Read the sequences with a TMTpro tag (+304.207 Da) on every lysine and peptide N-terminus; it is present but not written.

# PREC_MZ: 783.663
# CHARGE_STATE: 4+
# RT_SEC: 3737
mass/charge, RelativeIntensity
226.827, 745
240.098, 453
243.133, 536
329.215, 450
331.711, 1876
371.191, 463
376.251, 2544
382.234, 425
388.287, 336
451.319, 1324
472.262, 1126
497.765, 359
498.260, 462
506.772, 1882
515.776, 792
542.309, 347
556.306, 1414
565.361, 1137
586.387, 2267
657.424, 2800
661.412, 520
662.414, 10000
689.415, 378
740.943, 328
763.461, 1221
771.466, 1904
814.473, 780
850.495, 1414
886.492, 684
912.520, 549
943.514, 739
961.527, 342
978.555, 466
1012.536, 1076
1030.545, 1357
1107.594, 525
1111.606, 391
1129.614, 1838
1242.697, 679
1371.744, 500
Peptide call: LSIKEATEQSQPAAAPEAPAAEQGE (0.60)
Precursor neutral mass: 3130.623 Da
Peaks accounted for:
740.943 b8(2+)
912.520 b11(2+)

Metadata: Digestion protease: trypsin. The measurements were made on Orbitrap Fusion Lumos.